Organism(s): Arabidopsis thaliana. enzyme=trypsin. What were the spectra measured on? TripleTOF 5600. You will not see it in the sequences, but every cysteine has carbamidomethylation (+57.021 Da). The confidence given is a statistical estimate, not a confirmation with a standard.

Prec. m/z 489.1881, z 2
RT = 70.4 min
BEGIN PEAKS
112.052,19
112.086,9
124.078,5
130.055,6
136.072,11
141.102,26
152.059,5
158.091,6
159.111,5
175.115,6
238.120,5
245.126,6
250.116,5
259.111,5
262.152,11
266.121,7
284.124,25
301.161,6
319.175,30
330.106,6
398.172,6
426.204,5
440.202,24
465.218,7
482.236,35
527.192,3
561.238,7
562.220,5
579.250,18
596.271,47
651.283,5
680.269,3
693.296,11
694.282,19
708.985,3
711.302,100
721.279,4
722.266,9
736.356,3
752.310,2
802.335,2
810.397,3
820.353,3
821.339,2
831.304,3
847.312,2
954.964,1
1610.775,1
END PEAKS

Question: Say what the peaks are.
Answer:
112.086  imm. R-NH3
158.091  y1-NH3
245.126  y2-NH3
262.152  y2
284.124  b3-H3PO4
301.161  y3-H2O
319.175  y3
398.172  b4-H3PO4
440.202  prec-H3PO4^2
465.218  y4-NH3
482.236  y4
561.238  b5-H3PO4
579.250  y5-NH3
596.271  y5
693.296  y6-H2O
694.282  y6-NH3
711.302  y6

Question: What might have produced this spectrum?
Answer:
  S(ph)VDNYGSR (99%)